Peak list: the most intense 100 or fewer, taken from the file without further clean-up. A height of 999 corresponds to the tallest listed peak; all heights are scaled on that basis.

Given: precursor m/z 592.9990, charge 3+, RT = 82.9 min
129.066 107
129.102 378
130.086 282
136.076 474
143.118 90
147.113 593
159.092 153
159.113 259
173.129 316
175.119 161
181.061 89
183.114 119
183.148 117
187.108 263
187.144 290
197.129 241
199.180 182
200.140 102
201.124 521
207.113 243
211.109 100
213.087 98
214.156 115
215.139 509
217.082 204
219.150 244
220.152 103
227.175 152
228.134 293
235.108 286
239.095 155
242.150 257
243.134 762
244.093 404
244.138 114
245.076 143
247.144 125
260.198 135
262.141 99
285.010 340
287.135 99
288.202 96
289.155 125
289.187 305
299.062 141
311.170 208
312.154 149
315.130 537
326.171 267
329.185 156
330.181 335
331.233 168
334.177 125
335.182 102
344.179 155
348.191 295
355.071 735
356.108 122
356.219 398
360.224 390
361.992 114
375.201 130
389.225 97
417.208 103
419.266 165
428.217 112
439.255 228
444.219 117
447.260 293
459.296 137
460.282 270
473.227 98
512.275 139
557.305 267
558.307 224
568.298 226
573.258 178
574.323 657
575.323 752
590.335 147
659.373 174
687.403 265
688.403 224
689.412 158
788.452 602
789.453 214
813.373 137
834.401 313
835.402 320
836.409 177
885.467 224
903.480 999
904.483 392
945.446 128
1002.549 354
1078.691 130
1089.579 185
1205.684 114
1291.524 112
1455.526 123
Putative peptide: LSFVQLSVDTLNEAIK
Est. probability: 99%
Other contenders: none close
Molecular formula: C80H133N19O26; Calculated monoisotopic mass: 1775.9669 Da; Precursor mass error: +4.6 ppm; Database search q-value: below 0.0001; Precursor neutral mass: 1775.975 Da; Order not shown by the fragments: L1-S2
Peak identities: y1 = 147.11; y2 = 260.20; y3 = 331.23; y4 = 460.28; y5 = 574.32; y6 = 687.40; y7 = 788.45; y8 = 903.48; y9 = 1002.55; y10 = 1089.58; b2 = 201.12; b3 = 348.19; b4 = 447.26; b5 = 575.32; y1-H2O = 129.10; y1-NH3 = 130.09; y8-H2O = 885.47; b2-H2O = 183.11; b3-H2O = 330.18; b5-H2O = 557.31; a2 = 173.13; a4 = 419.27; int. QLS-H2O = 311.17; int. NEA = 315.13; int. QLS = 329.19; int. SFV = 334.18; int. FVQ = 375.20; int. LNEA = 428.22; y6 M+1 = 688.40; y6 M+2 = 689.41; y7 M+1 = 789.45; y8 M+1 = 904.48
Probably mixed in: LEILETLQDEMVAAAK (3+), giving b2 = 243.13; y3 = 289.19; b3 = 356.22; y4 = 360.22; y5 = 459.30; y6 = 590.34; y8 = 834.40

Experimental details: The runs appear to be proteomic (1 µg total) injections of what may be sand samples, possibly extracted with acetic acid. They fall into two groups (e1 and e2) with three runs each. Digest: trypsin. Fragment ions were generated by HCD.